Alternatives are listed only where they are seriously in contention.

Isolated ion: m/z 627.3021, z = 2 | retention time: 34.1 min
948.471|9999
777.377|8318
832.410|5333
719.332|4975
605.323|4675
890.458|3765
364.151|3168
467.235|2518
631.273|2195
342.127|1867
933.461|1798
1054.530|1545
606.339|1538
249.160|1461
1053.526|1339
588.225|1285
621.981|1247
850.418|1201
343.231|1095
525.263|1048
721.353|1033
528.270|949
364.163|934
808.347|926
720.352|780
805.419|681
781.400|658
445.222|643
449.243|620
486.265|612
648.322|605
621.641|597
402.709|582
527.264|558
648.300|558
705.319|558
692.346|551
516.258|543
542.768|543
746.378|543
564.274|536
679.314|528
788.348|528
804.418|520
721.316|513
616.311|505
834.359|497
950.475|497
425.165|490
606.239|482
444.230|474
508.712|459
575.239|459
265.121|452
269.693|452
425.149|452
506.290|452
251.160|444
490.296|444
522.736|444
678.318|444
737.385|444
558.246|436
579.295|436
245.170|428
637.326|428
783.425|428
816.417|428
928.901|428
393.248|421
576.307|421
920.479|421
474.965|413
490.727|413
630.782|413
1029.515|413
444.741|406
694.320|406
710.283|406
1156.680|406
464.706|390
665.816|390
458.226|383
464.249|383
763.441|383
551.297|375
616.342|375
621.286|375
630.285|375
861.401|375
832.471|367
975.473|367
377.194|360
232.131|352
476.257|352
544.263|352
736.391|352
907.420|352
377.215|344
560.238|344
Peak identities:
m/z 393.248: y3+
m/z 605.323: y5+
m/z 720.352: y6+
m/z 777.377: y7+
m/z 890.458: y8+
m/z 1053.526: y9+
m/z 527.264: y9++
m/z 364.151: b3+
m/z 631.273: b6-H2O+
m/z 1054.530: y9+ iso1
Match: AEYLGDPDFVK
Match confidence: confident
Alternative assignments: none in contention
Chemical formula: C58H84N12O19
Calculated monoisotopic mass: 1252.5976 Da
Mass error: -6.3 ppm
Protein match: Glutathione hydrolase proenzyme (CCNA_00103, A0A0H3C2R7)
Location: 326-336
Taxon: Caulobacter vibrioides

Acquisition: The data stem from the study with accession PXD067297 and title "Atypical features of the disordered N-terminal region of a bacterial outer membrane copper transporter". The specimen is from Caulobacter vibrioides NA1000. Conditions of this sample: strain: NA1000; medium: PYE. Peptides were produced with trypsin as the protease. What were the spectra measured on? timsTOF Pro.